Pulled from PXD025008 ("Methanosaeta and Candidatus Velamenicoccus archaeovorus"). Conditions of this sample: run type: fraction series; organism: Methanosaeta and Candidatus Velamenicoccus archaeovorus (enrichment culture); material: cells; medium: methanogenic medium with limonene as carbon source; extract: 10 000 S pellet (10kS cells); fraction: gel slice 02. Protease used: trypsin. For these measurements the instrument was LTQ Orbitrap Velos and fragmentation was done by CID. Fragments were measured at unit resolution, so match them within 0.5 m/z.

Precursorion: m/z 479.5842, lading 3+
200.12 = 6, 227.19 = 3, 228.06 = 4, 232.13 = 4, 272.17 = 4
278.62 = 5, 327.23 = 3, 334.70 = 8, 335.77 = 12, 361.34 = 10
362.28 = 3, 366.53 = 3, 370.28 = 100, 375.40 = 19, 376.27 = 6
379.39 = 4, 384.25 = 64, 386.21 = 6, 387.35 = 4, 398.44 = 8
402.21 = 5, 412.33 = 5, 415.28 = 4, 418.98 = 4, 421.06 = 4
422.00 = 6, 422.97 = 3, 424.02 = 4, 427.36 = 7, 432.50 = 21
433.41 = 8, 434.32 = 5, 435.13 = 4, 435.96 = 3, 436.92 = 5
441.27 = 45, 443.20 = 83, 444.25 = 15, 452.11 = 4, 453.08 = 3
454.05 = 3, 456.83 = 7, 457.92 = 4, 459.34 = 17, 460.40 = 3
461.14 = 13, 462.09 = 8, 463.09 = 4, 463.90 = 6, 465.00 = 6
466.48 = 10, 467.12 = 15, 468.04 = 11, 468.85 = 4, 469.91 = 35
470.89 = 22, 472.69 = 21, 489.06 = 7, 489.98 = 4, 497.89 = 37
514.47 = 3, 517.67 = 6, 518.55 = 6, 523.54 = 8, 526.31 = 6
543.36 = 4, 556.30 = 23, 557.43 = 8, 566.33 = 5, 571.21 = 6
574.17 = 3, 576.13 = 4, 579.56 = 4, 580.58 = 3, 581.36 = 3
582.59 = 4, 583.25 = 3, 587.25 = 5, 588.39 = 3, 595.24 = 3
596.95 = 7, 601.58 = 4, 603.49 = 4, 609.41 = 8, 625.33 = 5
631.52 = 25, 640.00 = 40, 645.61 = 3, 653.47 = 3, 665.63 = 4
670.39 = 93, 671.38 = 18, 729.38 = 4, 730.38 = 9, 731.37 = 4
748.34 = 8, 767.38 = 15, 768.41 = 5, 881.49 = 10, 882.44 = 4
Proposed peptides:
1. SAFHQPVNIGNPR: 99%
Modifications: none
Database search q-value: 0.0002
Precursor neutral mass: 1435.731 Da
Ion assignments:
m/z 670.39: y6
m/z 443.20: y4 or b4
m/z 384.25: b7(2+)
m/z 441.27: b8(2+)
m/z 640.00: y11(2+)
m/z 497.89: y9(2+) or b9(2+)
m/z 556.30: y5
m/z 375.40: b7-18(2+)
m/z 671.38: y6 13C
m/z 767.38: b7
m/z 335.77: y6(2+)
m/z 881.49: b8
m/z 334.70: b6(2+)
m/z 557.43: y5 13C
m/z 386.21: y3
m/z 571.21: b5
m/z 768.41: b7 13C
m/z 882.44: b8 13C
m/z 272.17: y2